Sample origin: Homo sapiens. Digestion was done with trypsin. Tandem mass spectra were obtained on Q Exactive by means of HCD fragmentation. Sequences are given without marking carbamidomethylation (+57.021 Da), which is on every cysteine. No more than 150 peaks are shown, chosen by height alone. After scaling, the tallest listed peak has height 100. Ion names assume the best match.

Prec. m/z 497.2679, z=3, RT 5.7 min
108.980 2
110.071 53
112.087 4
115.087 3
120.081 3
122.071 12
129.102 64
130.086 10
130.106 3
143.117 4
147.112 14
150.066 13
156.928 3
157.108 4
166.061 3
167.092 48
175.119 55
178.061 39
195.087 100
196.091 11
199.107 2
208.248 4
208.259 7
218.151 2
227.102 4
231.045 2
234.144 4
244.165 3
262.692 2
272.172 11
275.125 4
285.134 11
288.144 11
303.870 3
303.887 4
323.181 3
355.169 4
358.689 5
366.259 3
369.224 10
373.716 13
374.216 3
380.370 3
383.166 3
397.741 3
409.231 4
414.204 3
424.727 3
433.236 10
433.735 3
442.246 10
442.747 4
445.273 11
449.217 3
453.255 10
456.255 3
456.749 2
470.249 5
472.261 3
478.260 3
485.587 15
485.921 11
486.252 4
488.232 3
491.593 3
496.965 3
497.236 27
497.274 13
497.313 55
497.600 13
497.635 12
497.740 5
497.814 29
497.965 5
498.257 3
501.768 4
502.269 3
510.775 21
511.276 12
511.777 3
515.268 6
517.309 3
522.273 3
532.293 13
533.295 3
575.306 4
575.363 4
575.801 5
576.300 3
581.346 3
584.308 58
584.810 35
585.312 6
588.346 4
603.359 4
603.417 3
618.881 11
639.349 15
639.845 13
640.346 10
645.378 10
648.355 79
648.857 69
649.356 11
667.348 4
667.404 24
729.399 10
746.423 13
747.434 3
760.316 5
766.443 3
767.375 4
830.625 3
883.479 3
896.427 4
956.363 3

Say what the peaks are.
195.087 is b2, 648.355 is y11(2+), 648.857 is y11(2+) iso1, 584.308 is y10(2+), 175.119 is y1, 110.071 is imm. H, 167.092 is a2, 584.810 is y10(2+) iso1, 510.775 is y9(2+), 639.349 is y11-H2O(2+), 639.845 is y11-H2O(2+) iso1, 373.716 is y7(2+), 746.423 is y7, 532.293 is y5, 511.276 is y9(2+) iso1, 649.356 is y11(2+) iso2, 285.134 is internal FH, 196.091 is b2 iso1, 433.236 is y8-H2O(2+), 645.378 is y6, 729.399 is y7-NH3, 442.246 is y8(2+), 640.346 is y11-H2O(2+) iso2, 585.312 is y10(2+) iso2, 515.268 is y5-NH3, 470.249 is b4, 442.747 is y8(2+) iso1, 501.768 is y9-H2O(2+), 575.306 is y10-H2O(2+), 157.108 is y1-H2O, 112.087 is imm. R-NH3, 275.125 is internal HH, 120.081 is imm. F, 414.204 is b7-H2O(2+), 374.216 is y7(2+) iso1, 433.735 is y8-H2O(2+) iso1, 883.479 is y8, 502.269 is y9-H2O(2+) iso1, 323.181 is b3, 511.777 is y9(2+) iso2, 478.260 is y12(3+), 491.593 is parent-NH3(3+), 533.295 is y5 iso1

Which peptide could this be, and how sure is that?
GHKFHHTIGGSRR
How sure: 99%